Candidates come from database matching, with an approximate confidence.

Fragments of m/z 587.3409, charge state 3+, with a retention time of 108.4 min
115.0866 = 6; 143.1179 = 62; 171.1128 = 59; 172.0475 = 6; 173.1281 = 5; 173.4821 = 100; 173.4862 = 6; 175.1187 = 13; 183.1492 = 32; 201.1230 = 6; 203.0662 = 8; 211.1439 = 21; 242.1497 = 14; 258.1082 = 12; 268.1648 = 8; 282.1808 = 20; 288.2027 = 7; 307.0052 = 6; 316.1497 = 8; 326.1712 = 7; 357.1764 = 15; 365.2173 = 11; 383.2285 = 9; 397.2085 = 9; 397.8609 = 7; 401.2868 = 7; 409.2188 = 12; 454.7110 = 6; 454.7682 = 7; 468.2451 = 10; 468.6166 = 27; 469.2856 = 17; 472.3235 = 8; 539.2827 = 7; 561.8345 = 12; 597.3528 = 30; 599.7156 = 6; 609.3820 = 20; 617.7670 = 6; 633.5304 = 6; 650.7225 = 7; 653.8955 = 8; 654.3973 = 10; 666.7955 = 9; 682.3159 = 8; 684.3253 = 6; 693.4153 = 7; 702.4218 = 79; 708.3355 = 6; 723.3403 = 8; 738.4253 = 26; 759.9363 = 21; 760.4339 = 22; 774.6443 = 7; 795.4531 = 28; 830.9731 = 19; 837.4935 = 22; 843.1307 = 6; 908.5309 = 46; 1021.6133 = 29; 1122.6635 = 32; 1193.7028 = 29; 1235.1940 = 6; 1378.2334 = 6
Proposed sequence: VAADPLATLAVEHALLR 0.99
Mods: none; Chemical formula: C79H134N22O23; Precursor mass error: +0.9 ppm; Backbone bonds with an ion: 16 of 16; Protein: Uncharacterized protein (CHLRE_04g213050v5, A0A2K3DTX5); Location: 147-163; Organism: Chlamydomonas reinhardtii; Precursor neutral mass: 1759.001 Da; Residues the ladder does not order: none
Ions assigned: 143.12 (a2), 171.11 (b2), 175.12 (y1), 183.15 (int. PL-CO), 211.14 (int. PL), 242.15 (b3), 258.11 (int. AAD), 282.18 (int. PLA), 288.20 (y2), 326.17 (int. DPL), 357.18 (b4), 383.23 (int. PLAT), 397.21 (int. ADPL), 401.29 (y3), 454.77 (y8 2+), 472.32 (y4), 561.83 (y10 2+), 597.35 (y11 2+), 609.38 (y5), 653.90 (y12 2+), 654.40 (y12 2+ isotope), 693.42 (y13-H2O 2+), 702.42 (y13 2+), 738.43 (y6), 759.94 (y14 2+), 760.43 (y14 2+ isotope), 795.45 (y15 2+), 830.97 (y16 2+), 837.49 (y7), 908.53 (y8), 1021.61 (y9), 1122.66 (y10), 1193.70 (y11)

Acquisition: Organism of origin: Chlamydomonas reinhardtii. Sample conditions: material: soluble secretome of mating gametes; extract: SDS-PAGE gel slice, tryptic digest. The peptides result from digestion with trypsin. MS instrument: Orbitrap Fusion | fragmentation: HCD.